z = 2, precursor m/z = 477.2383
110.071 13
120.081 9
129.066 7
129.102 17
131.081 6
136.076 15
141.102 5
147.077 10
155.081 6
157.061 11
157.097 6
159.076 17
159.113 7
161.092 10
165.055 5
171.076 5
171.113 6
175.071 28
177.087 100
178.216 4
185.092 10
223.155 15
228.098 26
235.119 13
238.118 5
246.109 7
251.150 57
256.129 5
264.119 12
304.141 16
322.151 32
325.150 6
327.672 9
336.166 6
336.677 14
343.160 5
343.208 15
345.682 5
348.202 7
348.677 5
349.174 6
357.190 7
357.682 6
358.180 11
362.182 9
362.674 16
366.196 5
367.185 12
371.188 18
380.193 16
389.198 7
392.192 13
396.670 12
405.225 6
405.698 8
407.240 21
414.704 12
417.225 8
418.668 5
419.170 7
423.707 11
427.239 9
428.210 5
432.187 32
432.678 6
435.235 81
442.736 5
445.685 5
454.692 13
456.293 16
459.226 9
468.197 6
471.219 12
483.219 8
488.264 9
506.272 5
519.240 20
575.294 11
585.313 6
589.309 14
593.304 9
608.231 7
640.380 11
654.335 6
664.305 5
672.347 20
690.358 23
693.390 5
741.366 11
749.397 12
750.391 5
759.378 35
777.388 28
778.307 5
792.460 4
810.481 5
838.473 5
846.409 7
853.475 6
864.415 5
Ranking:
- SPHLPGTSSA | 99%
Modifications: none; Precursor error: +0.7 ppm; Intensity explained: 56%; Bonds covered: 7 of 9; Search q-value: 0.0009; From protein: Polycomb group protein ASXL1 (ASXL1, Q8IXJ9); Residues: 463-472; Species: Homo sapiens; Measured neutral mass: 952.462 Da
Fragment assignments: {"177.087": "y2", "264.119": "y3", "519.240": "y6", "185.092": "b2", "322.151": "b3", "435.235": "b4", "589.309": "b6", "690.358": "b7", "345.682": "b7(2+)", "777.388": "b8", "389.198": "b8(2+)", "864.415": "b9", "159.076": "y2-18", "246.109": "y3-18", "304.141": "b3-18", "417.225": "b4-18", "672.347": "b7-18", "336.677": "b7-18(2+)", "759.378": "b8-18", "380.193": "b8-18(2+)", "846.409": "b9-18", "423.707": "b9-18(2+)", "157.097": "a2", "407.240": "a4", "749.397": "a8", "147.077": "int SS-28", "155.081": "int PG", "157.061": "int SS-18", "175.071": "int SS", "223.155": "int HL-28", "235.119": "int PH", "238.118": "int PGT-18", "251.150": "int HL", "256.129": "int PGT", "343.160": "int PGTS", "348.202": "int PHL", "405.225": "int HLPG", "110.071": "imm H"}

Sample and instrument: Sample from Homo sapiens. Recorded for this sample: extract: HLA-I bound peptides (immunoprecipitation). No protease was used to prepare these peptides. Fragmentation: HCD; instrument: Orbitrap Fusion Lumos.